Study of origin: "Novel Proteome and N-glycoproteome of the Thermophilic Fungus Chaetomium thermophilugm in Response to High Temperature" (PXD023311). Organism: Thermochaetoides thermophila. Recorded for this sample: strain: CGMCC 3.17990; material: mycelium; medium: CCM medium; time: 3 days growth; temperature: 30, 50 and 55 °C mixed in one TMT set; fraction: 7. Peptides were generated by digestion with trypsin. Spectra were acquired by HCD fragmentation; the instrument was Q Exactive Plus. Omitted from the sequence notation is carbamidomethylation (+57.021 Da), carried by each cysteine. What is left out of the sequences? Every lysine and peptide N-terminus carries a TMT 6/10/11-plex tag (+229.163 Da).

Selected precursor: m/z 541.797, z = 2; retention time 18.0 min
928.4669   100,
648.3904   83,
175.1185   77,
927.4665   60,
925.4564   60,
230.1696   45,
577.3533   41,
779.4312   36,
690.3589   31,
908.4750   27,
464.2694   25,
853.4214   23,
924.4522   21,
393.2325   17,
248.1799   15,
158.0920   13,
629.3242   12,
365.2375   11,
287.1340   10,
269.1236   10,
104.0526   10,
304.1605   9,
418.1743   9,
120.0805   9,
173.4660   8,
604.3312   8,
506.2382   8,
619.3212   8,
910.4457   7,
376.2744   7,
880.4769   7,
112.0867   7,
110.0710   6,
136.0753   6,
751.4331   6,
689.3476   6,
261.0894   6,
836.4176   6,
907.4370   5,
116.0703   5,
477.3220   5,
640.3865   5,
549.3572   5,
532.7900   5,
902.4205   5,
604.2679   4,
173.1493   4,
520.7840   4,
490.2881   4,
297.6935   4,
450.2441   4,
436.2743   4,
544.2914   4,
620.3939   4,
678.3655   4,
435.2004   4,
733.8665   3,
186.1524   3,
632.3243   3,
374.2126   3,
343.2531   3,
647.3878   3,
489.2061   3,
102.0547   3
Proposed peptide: YALAMER
Chance of being right: 0.99
Mods: only the fixed ones | Molecular formula: C45[13C]4H80N11[15N]O13S | Theoretical neutral mass: 1081.5793 Da | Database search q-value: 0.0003 | Precursor neutral mass: 1081.579 Da | Stretches of unproven order: none
Annotation: 102.0547 imm(E), 104.0526 imm(M), 112.0867 imm(R-NH3), 136.0753 imm(Y), 158.0920 y1-NH3, 175.1185 y1, 230.1696 cleaved tag, 261.0894 ME internal, 287.1340 y2-NH3, 304.1605 y2, 365.2375 a1, 393.2325 b1, 418.1743 y3-NH3, 435.2004 y3, 436.2743 a2, 464.2694 b2, 489.2061 y4-NH3, 506.2382 y4, 532.7900 precursor-H2O++, 549.3572 a3, 577.3533 b3, 619.3212 y5, 620.3939 a4, 648.3904 b4, 690.3589 y6, 751.4331 a5, 779.4312 b5, 880.4769 a6, 908.4750 b6